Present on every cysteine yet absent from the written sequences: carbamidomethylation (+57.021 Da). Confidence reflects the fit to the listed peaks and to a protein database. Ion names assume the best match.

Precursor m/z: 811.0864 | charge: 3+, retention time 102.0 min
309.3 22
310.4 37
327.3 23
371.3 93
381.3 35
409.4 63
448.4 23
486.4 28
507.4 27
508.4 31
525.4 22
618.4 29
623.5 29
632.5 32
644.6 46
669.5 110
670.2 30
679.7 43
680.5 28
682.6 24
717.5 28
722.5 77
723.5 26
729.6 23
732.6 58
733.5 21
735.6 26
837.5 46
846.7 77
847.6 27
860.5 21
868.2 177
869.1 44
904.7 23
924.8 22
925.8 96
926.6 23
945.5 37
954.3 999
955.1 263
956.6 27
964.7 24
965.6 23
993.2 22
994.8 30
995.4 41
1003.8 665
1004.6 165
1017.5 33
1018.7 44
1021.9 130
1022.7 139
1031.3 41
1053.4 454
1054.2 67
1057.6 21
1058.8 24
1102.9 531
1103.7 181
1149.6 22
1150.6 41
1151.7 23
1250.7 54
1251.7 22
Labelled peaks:
371.3	y3+
486.4	y4+
623.5	y5+
722.5	y6+
837.5	y7+
1150.6	y10+
644.6	y11++
868.2	y15++
925.8	y16++
954.3	y17++
1003.8	y18++
1053.4	y19++
1102.9	y20++
327.3	b3+
525.4	b5+
860.5	b8+
1031.3	b19++
309.3	b3-H2O+
508.4	b5-NH3+
956.6	b9-H2O+
669.5	y18+++ or a7+
1021.9	y9+ or b19-H2O++
723.5	y6+ isotope
1151.7	y10+ isotope
Possible peptides:
1) QVVVVGDYNVAHEAIDVHDPVR (0.99)
Mods: none
Molecular formula: C107H167N31O34
Precursor mass error: +3.4 ppm
Source protein: Exodeoxyribonuclease III (B9G79_01875, A0A1Z3N4K0)
Organism: Bdellovibrio bacteriovorus
Order not fixed by the main ion series: Q1-V2, N9-A11, E13-I15, P20-R22

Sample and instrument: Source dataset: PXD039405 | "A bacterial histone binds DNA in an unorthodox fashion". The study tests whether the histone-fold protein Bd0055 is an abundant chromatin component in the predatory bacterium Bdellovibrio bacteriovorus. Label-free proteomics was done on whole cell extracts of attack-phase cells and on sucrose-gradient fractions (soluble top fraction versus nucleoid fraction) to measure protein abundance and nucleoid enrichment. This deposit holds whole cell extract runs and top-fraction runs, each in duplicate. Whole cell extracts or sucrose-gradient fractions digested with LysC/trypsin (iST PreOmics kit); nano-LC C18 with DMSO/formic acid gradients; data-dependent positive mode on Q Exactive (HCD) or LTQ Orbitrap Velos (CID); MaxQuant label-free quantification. Conditions of this sample: organism: Bdellovibrio bacteriovorus; material: cells; extract: sucrose gradient top fraction (soluble cytosolic proteins); method: LTQ Orbitrap Velos, CID, 120 min stepped gradient. enzyme=trypsin. Fragmented using CID. Expect fragment mass errors of up to 0.5 m/z.